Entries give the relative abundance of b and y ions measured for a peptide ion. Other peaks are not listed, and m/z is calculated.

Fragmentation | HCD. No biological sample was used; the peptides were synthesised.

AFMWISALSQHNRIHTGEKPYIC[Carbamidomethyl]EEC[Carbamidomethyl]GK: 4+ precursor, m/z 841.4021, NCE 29
-----
> 147.11 ... 102 y1
> 204.13 ... 77 y2
> 219.11 ... 531 b2
> 350.15 ... 308 b3
> 364.16 ... 97 y3
> 493.21 ... 44 y4
> 536.23 ... 201 b4
> 578.24 ... 59 y9^2+
> 649.32 ... 77 b5
> 697.66 ... 45 y17^3+
> 782.28 ... 71 y6
> 786.04 ... 70 y19^3+
> 815.05 ... 88 y20^3+
> 823.41 ... 116 b21^3+
> 852.74 ... 137 y21^3+
> 854.38 ... 77 y14^2+
> 876.42 ... 239 y22^3+
> 905.43 ... 1000 y23^3+
> 943.13 ... 776 y24^3+
> 1005.15 ... 435 y25^3+
> 1048.83 ... 286 y26^3+
> 1114.52 ... 66 y18^2+
> 1155.48 ... 270 y9
-----

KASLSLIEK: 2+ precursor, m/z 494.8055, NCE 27
-----
> 147.11 ... 251 y1
> 200.14 ... 138 b2
> 276.16 ... 223 y2
> 287.17 ... 27 b3
> 357.23 ... 9 b7^2+
> 389.24 ... 81 y3
> 400.26 ... 39 b4
> 421.75 ... 11 b8^2+
> 430.76 ... 5 y8^2+
> 487.29 ... 44 b5
> 502.32 ... 39 y4
> 589.36 ... 166 y5
> 600.37 ... 143 b6
> 702.44 ... 102 y6
> 713.46 ... 205 b7
> 789.47 ... 854 y7
> 842.50 ... 235 b8
> 860.51 ... 1000 y8
-----

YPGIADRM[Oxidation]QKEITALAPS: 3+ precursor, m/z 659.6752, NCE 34
-----
> 106.05 ... 4 y1
> 203.10 ... 1000 y2
> 261.12 ... 40 b2
> 274.14 ... 55 y3
> 318.14 ... 68 b3
> 431.23 ... 25 b4
> 502.27 ... 11 b5
> 588.80 ... 9 b10^2+
> 617.29 ... 12 b6
> 653.32 ... 33 b11^2+
> 709.86 ... 23 b12^2+
> 760.38 ... 12 b13^2+
> 773.39 ... 16 b7
> 773.90 ... 10 y14^2+
> 795.90 ... 40 b14^2+
> 830.44 ... 8 y15^2+
> 852.44 ... 16 b15^2+
> 887.96 ... 14 b16^2+
> 920.43 ... 6 b8
> 1048.49 ... 13 b9
> 1176.58 ... 3 b10
> 1305.63 ... 7 b11
-----

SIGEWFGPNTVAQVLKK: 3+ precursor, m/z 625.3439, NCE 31
-----
> 147.11 ... 288 y1
> 201.12 ... 835 b2
> 258.14 ... 327 b3
> 275.21 ... 195 y2
> 387.19 ... 146 b4
> 388.29 ... 150 y3
> 487.36 ... 124 y4
> 549.34 ... 493 y10^2+
> 577.85 ... 1000 y11^2+
> 615.42 ... 114 y5
> 651.38 ... 753 y12^2+
> 686.46 ... 546 y6
> 744.42 ... 611 y13^2+
> 785.52 ... 271 y7
> 808.94 ... 86 y14^2+
> 837.45 ... 885 y15^2+
> 886.57 ... 132 y8
> 1097.67 ... 574 y10
> 1154.69 ... 947 y11
> 1301.76 ... 228 y12
-----

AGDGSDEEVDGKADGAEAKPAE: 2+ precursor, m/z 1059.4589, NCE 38
-----
> 129.07 ... 133 b2
> 148.06 ... 95 y1
> 219.10 ... 344 y2
> 244.09 ... 234 b3
> 301.11 ... 69 b4
> 316.15 ... 1000 y3
> 388.15 ... 49 b5
> 444.25 ... 170 y4
> 503.17 ... 99 b6
> 515.28 ... 37 y5
> 632.22 ... 75 b7
> 644.33 ... 28 y6
> 761.26 ... 104 b8
> 772.38 ... 48 y8
> 860.33 ... 49 b9
> 887.41 ... 30 y9
> 958.45 ... 21 y10
> 975.35 ... 28 b10
> 1143.56 ... 26 y12
> 1160.47 ... 20 b12
> 1231.51 ... 26 b13
> 1258.59 ... 31 y13
> 1346.53 ... 21 b14
-----

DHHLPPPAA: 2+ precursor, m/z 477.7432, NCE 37
-----
> 161.09 ... 49 y2
> 252.12 ... 109 b4^2+
> 253.09 ... 125 b2
> 258.14 ... 447 y3
> 300.65 ... 1000 b5^2+
> 349.17 ... 742 b6^2+
> 355.20 ... 393 y4
> 390.15 ... 409 b3
> 397.70 ... 83 b7^2+
> 452.25 ... 127 y5
> 503.24 ... 947 b4
> 600.29 ... 496 b5
> 697.34 ... 78 b6
-----

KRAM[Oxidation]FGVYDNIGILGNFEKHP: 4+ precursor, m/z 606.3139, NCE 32
-----
> 116.07 ... 964 y1
> 253.13 ... 180 y2
> 354.19 ... 120 b6^2+
> 381.22 ... 77 y3
> 403.72 ... 263 b7^2+
> 414.70 ... 146 y7^2+
> 471.25 ... 517 y8^2+
> 485.25 ... 131 b8^2+
> 485.25 ... 131 y13^3+
> 527.79 ... 85 y9^2+
> 542.77 ... 309 b9^2+
> 556.30 ... 547 y10^2+
> 599.79 ... 1000 b10^2+
> 656.33 ... 202 b11^2+
> 657.34 ... 123 y5
> 684.84 ... 729 b12^2+
> 707.37 ... 247 b6
> 727.38 ... 328 y13^2+
> 741.38 ... 398 b13^2+
> 806.43 ... 239 b7
> 808.91 ... 176 y14^2+
> 826.43 ... 150 b15^2+
> 828.40 ... 509 y7
> 941.48 ... 372 y8
> 1111.59 ... 162 y10
-----

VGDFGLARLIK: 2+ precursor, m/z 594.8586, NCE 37
-----
> 147.11 ... 307 y1
> 157.10 ... 222 b2
> 260.20 ... 107 y2
> 272.12 ... 637 b3
> 373.28 ... 30 y3
> 385.77 ... 54 y7^2+
> 408.72 ... 60 b8^2+
> 419.19 ... 15 b4
> 459.30 ... 189 y8^2+
> 476.21 ... 31 b5
> 516.81 ... 75 y9^2+
> 529.38 ... 77 y4
> 545.32 ... 234 y10^2+
> 589.30 ... 11 b6
> 600.42 ... 382 y5
> 660.34 ... 49 b7
> 713.50 ... 219 y6
> 770.52 ... 1000 y7
> 816.44 ... 167 b8
> 917.59 ... 500 y8
> 929.52 ... 145 b9
> 1032.62 ... 200 y9
> 1042.60 ... 76 b10
> 1089.64 ... 448 y10
-----

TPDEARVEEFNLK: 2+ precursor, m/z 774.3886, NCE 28
-----
> 147.11 ... 554 y1
> 199.11 ... 82 b2
> 260.20 ... 468 y2
> 314.13 ... 72 b3
> 374.24 ... 249 y3
> 443.18 ... 103 b4
> 449.72 ... 33 b8^2+
> 514.24 ... 151 b9^2+
> 521.31 ... 334 y4
> 553.30 ... 198 y9^2+
> 587.77 ... 246 b10^2+
> 617.82 ... 587 y10^2+
> 644.79 ... 1000 b11^2+
> 650.35 ... 195 y5
> 670.32 ... 80 b6
> 675.34 ... 519 y11^2+
> 701.34 ... 316 b12^2+
> 723.86 ... 456 y12^2+
> 769.38 ... 73 b7
> 779.39 ... 54 y6
> 878.46 ... 84 y7
> 898.43 ... 255 b8
> 1027.47 ... 419 b9
> 1034.56 ... 28 y8
> 1105.60 ... 86 y9
> 1174.54 ... 329 b10
> 1234.64 ... 32 y10
> 1288.58 ... 584 b11
> 1349.67 ... 44 y11
> 1401.66 ... 388 b12
-----

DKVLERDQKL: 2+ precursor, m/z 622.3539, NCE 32
-----
> 244.13 ... 354 b2
> 260.20 ... 150 y2
> 343.20 ... 352 b3
> 388.26 ... 77 y3
> 456.28 ... 74 b4
> 492.76 ... 27 b8^2+
> 500.79 ... 52 y8^2+
> 556.81 ... 472 b9^2+
> 564.84 ... 204 y9^2+
> 585.32 ... 29 b5
> 659.38 ... 151 y5
> 741.43 ... 109 b6
> 788.43 ... 363 y6
> 856.45 ... 422 b7
> 901.51 ... 1000 y7
> 984.51 ... 210 b8
> 1000.58 ... 778 y8
-----

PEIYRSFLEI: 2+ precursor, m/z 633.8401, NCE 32
-----
> 132.10 ... 264 y1
> 227.10 ... 857 b2
> 261.14 ... 31 y2
> 330.18 ... 29 b5^2+
> 340.19 ... 138 b3
> 373.70 ... 77 b6^2+
> 447.23 ... 306 b7^2+
> 503.25 ... 42 b4
> 503.77 ... 151 b8^2+
> 568.29 ... 236 b9^2+
> 659.35 ... 91 b5
> 746.38 ... 110 b6
> 764.43 ... 109 y6
> 893.45 ... 577 b7
> 927.49 ... 619 y7
> 1006.54 ... 623 b8
> 1040.58 ... 1000 y8
> 1135.58 ... 452 b9
> 1169.62 ... 720 y9
-----

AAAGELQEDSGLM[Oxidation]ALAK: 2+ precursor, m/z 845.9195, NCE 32
-----
> 143.08 ... 601 b2
> 147.11 ... 255 y1
> 214.12 ... 285 b3
> 218.15 ... 541 y2
> 271.14 ... 318 b4
> 331.23 ... 278 y3
> 400.18 ... 699 b5
> 402.27 ... 419 y4
> 513.27 ... 289 b6
> 549.31 ... 331 y5
> 589.79 ... 39 y11^2+
> 641.33 ... 126 b7
> 646.33 ... 44 y12^2+
> 662.39 ... 96 y6
> 719.41 ... 345 y7
> 739.36 ... 14 y14^2+
> 770.37 ... 81 b8
> 774.88 ... 30 y15^2+
> 806.44 ... 549 y8
> 810.40 ... 14 y16^2+
> 885.39 ... 30 b9
> 921.47 ... 685 y9
> 972.43 ... 12 b10
> 1050.51 ... 1000 y10
> 1142.53 ... 76 b12
> 1178.57 ... 657 y11
> 1289.57 ... 30 b13
> 1291.66 ... 462 y12
> 1360.60 ... 23 b14
> 1420.70 ... 67 y13
> 1477.72 ... 89 y14
> 1548.76 ... 26 y15
-----

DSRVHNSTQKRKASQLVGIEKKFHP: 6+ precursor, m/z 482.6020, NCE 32
-----
> 116.07 ... 1000 y1
> 203.07 ... 20 b2
> 253.13 ... 63 y2
> 264.65 ... 18 y4^2+
> 298.15 ... 250 b5^2+
> 328.70 ... 77 y5^2+
> 352.21 ... 14 y9^3+
> 355.17 ... 199 b6^2+
> 359.17 ... 84 b3
> 393.22 ... 63 y6^2+
> 398.69 ... 86 b7^2+
> 437.23 ... 25 b11^3+
> 449.76 ... 22 y7^2+
> 458.24 ... 120 b4
> 478.27 ... 556 y8^2+
> 479.93 ... 105 b12^3+
> 485.28 ... 22 y13^3+
> 503.61 ... 37 b13^3+
> 527.81 ... 336 y9^2+
> 532.62 ... 92 b14^3+
> 575.30 ... 319 b15^3+
> 584.35 ... 97 y10^2+
> 595.29 ... 159 b5
> 613.00 ... 317 b16^3+
> 646.02 ... 30 b17^3+
> 665.03 ... 130 b18^3+
> 785.43 ... 65 y6
-----

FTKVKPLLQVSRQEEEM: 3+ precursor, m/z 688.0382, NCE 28
-----
> 150.06 ... 733 y1
> 249.12 ... 247 b2
> 279.10 ... 186 y2
> 377.22 ... 111 b3
> 407.76 ... 31 b7^2+
> 408.14 ... 26 y3
> 464.30 ... 153 b8^2+
> 476.29 ... 226 b4
> 504.23 ... 26 y8^2+
> 528.33 ... 214 b9^2+
> 568.26 ... 48 y9^2+
> 577.87 ... 179 b10^2+
> 604.38 ... 64 b5
> 621.38 ... 25 b11^2+
> 699.43 ... 108 b12^2+
> 729.87 ... 75 y12^2+
> 763.46 ... 96 b13^2+
> 793.91 ... 119 y13^2+
> 814.52 ... 66 b7
> 821.35 ... 60 y6
> 827.99 ... 282 b14^2+
> 843.45 ... 182 y14^2+
> 892.51 ... 790 b15^2+
> 907.50 ... 437 y15^2+
> 908.38 ... 433 y7
> 927.60 ... 78 b8
> 957.03 ... 1000 b16^2+
> 958.02 ... 348 y16^2+
> 1007.45 ... 361 y8
> 1055.66 ... 45 b9
> 1135.50 ... 201 y9
> 1248.59 ... 62 y10
> 1458.73 ... 50 y12
-----